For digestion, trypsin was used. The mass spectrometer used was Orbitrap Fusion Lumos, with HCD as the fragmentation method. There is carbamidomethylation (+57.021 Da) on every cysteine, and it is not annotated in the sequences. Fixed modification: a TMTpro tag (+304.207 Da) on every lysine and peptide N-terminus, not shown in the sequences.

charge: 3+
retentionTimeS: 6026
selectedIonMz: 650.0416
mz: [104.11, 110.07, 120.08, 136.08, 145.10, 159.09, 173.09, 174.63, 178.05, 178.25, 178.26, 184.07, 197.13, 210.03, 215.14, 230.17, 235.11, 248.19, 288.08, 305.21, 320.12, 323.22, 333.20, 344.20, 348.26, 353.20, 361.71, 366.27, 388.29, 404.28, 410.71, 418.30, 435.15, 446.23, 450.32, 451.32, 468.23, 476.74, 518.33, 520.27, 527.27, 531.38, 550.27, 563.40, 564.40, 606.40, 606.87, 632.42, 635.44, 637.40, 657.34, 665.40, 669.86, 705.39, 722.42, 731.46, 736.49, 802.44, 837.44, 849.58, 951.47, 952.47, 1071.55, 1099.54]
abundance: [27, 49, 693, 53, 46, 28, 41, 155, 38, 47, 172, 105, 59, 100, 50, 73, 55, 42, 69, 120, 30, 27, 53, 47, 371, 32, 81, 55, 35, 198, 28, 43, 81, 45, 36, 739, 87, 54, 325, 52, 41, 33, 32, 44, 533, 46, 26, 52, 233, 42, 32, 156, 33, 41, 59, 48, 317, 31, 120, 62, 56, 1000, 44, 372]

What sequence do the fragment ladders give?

A precursor at m/z 650.0416 with charge 3+ means a neutral mass of 1947.103 Da.

y series, read from the C-terminus, starting from water plus a proton (19.018):
y1 451.32: +432.30 = K(+304.21)
y2 564.40: +113.08 = L/I
y3 635.44: +71.04 = A
y4 736.49: +101.05 = T
y5 849.58: +113.09 = L/I
Interval from the last y ion to the full peptide (MH+): 1098.53 = a gap of unknown composition

b ions read from the N-terminal end; the starting point is a proton (1.007):
b1 404.28: +403.27 = V with the terminal +304.21
b2 518.33: +114.05 = N
b3 665.40: +147.07 = F
b4 722.42: +57.02 = G
b5 837.44: +115.02 = D
b6 952.47: +115.03 = D
b7 1099.54: +147.07 = F

The matched peptide is VNFGDDFLTALK, calculated mass 1947.096 Da. Note that the steps do not separate L from I.

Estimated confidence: 0.99
Fragment assignments: immonium F 120.08; internal TA-CO 145.10; internal TA 173.09; internal LT-H2O 197.13; internal LT 215.14; internal GDD 288.08; cleaved tag 305.21; internal FGD 320.12; b1 404.28; internal FGDD 435.15; y1 451.32; b2 518.33; y2 564.40; y3 635.44; a3 637.40; b3 665.40; b4-NH3 705.39; b4 722.42; y4 736.49; b5 837.44; y5 849.58; b6 952.47; a7 1071.55; b7 1099.54